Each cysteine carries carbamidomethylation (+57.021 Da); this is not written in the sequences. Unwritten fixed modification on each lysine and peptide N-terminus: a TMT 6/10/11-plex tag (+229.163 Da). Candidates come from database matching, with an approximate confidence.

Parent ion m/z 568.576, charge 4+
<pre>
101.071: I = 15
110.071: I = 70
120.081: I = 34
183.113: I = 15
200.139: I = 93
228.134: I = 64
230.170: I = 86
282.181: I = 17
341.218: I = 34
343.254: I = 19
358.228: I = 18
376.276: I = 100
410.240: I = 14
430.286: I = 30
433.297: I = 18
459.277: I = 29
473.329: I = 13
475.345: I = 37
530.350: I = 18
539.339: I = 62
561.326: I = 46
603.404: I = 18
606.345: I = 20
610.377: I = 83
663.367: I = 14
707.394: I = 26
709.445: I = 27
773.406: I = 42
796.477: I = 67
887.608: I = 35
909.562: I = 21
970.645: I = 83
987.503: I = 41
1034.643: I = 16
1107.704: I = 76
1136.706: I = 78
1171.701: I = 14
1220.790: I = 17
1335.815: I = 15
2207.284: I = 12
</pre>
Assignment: ISMPDVDLHM(+15.99)KGPK
Reliability: 99%
PTMs: oxidation on M10; Formula: C92[13C]12H174N21[15N]3O27S2; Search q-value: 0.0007; Species: Homo sapiens; Precursor neutral mass: 2270.275 Da
Fragment matches: 376.276 -> y1; 230.170 -> tag ion; 970.645 -> y5-CH4SO; 1107.704 -> y6-CH4SO; 110.071 -> imm. H; 561.326 -> b3; 773.406 -> b5; 987.503 -> b7; 887.608 -> y4; 430.286 -> b2; 343.254 -> b1; 530.350 -> y3; 1220.790 -> y7-CH4SO; 1034.643 -> y5; 1335.815 -> y8-CH4SO; 1171.701 -> y6; 473.329 -> y2

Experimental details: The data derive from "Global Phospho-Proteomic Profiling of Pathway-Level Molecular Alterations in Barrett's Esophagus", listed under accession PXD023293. Taxon: Homo sapiens. Experimental condition: material: esophageal biopsy; multiplexed: Barrett's esophagus, paired adjacent normal and non-Barrett's control biopsies. Digestion was done with trypsin. Data acquired on Q Exactive HF-X. Note that fragments of known charge are reported as if singly charged.